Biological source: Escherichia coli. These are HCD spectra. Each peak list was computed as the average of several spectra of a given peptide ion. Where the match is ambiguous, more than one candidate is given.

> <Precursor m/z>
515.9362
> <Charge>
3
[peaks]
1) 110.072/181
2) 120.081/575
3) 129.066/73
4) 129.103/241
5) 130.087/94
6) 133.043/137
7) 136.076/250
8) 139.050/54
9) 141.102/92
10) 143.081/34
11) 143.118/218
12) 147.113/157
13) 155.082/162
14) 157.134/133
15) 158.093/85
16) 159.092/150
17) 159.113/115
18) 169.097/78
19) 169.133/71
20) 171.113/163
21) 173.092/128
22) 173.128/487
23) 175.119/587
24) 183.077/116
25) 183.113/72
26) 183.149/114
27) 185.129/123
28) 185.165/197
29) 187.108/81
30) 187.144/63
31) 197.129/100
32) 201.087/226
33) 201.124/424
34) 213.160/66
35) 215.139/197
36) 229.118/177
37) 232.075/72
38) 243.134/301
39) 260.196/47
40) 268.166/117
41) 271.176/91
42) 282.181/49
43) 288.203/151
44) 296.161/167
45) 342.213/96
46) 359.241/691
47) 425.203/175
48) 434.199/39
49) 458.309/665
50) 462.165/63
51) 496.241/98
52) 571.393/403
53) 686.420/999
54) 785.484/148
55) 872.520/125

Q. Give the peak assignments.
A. 175.119 is y1 +R, 288.203 is y2 +L, 359.241 is y3 +A, 458.309 is y4 +V, 571.393 is y5 +L, 686.420 is y6 +D, 785.484 is y7 +V, 872.520 is y8 +S, 201.087 is b2 +EA, 158.093 is y1-NH3, 271.176 is y2-NH3, 342.213 is y3-NH3, 183.077 is b2-H2O, 296.161 is b3-H2O, 425.203 is b4-H2O, 496.241 is b5-H2O, 173.092 is a2, 143.118 is internal-VA-CO, 157.134 is internal-AL-CO, 159.113 is internal-SV-CO, 169.097 is internal-SV-H2O, 171.113 is internal-VA, 185.129 is internal-AL, 185.165 is internal-LV-CO, 187.108 is internal-SV, 201.124 is internal-DL-CO, 213.160 is internal-LV, 215.139 is internal-LE-CO, 229.118 is internal-DL, 232.075 is internal-AC(+57.02), 243.134 is internal-LE, 462.165 is internal-C(+57.02)SVD, 133.043 is immonium C(cam)

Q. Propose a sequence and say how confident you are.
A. EALEAC(+57.02)SVDLVALR, 99%